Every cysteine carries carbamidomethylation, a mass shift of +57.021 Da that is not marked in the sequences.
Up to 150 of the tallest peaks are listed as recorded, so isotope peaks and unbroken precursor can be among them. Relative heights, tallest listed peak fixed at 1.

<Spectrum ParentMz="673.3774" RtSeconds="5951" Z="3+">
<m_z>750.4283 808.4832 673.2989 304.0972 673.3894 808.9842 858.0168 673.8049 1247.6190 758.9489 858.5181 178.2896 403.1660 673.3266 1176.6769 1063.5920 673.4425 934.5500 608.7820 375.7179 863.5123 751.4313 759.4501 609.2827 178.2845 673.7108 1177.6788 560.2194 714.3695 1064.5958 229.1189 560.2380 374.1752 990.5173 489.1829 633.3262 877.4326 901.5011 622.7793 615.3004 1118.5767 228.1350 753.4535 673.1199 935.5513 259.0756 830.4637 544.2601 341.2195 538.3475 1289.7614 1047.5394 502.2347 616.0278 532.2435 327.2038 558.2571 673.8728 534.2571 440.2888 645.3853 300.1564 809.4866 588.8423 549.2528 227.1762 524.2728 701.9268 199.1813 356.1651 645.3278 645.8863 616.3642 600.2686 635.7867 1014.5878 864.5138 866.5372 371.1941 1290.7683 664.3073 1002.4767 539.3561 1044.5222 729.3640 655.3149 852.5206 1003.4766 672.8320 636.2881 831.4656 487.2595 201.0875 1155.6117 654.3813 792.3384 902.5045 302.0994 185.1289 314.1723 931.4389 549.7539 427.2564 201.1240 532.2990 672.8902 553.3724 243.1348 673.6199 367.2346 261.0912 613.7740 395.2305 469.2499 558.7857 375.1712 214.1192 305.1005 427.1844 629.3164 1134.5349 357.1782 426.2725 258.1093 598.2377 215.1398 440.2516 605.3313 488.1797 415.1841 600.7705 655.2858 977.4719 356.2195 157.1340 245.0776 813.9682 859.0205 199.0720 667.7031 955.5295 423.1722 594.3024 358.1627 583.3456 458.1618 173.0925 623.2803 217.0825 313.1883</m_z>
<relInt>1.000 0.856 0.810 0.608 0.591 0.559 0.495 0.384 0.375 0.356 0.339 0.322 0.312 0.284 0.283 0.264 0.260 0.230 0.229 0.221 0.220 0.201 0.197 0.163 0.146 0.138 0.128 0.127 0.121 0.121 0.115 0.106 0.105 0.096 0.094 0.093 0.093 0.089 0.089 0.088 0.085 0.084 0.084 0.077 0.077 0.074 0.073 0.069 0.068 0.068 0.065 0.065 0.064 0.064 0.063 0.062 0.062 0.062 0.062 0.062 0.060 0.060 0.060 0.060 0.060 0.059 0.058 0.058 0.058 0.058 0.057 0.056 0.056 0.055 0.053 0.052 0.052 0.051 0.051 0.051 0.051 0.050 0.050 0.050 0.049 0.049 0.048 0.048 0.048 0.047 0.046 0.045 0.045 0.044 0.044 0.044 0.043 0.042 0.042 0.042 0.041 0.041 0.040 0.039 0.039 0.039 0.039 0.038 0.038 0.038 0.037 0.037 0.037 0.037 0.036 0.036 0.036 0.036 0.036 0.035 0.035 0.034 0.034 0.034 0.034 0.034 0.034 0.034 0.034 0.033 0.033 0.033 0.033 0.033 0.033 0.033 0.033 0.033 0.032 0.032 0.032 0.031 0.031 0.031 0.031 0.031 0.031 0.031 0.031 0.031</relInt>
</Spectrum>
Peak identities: AI-28 internal = 157.13, EA-28 internal = 173.09, AI internal = 185.13, LL-28 internal = 199.18, EA internal = 201.09, DL-28 internal = 201.12, VN internal = 214.12, LE-28 internal = 215.14, LL internal = 227.18, NL internal = 228.14, DL internal = 229.12, LE internal = 243.13, b3 = 304.10, b3 isotope = 305.10, VVN internal = 313.19, LEA internal = 314.17, VNL internal = 327.20, NLL internal = 341.22, LLE internal = 356.22, a4 = 375.17, y6^2 = 375.72, b4 = 403.17, VVNL internal = 426.27, LLEA internal = 427.26, VNLL internal = 440.29, b5 = 502.23, y9^2 = 532.30, y4 = 538.35, y4 isotope = 539.36, y10^2 = 588.84, y16^3 = 616.03, y16^3 isotope = 616.36, y11^2 = 645.39, y11^2 isotope = 645.89, parent-17^3 = 667.70, y12^2 = 701.93, b7 = 729.36, y6 = 750.43, y6 isotope = 751.43, y13^2 = 758.95, y13^2 isotope = 759.45, y14^2 = 808.48, y14^2 isotope = 808.98, y14^2 2nd isotope = 809.49, y15^2 = 858.02, y15^2 isotope = 858.52, y15^2 2nd isotope = 859.02, y7 = 863.51, y7 isotope = 864.51, y8 = 934.55, y8 isotope = 935.55, b9 = 955.53, y9 = 1063.59, y9 isotope = 1064.60, b11 = 1155.61, y10 = 1176.68, y10 isotope = 1177.68, y11 = 1289.76, y11 isotope = 1290.77
Best match: DGMVVNLLLEAIPDLHLR
Probability: 99%
Next best: none in contention
Calculated mass: 2017.1030 Da
Error: +3.6 ppm
Protein: o-succinylbenzoate synthase (menC, P58484)
Residues: 142-159
Observed mass: 2017.110 Da
Order not shown by the fragments: D1-G2, P13-D14, L15-R18

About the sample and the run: The sample derives from Escherichia coli. The sample: fraction: peptide SEC fraction 7. Proteins were digested with trypsin. Spectra from Orbitrap Fusion Lumos, fragmentation method HCD.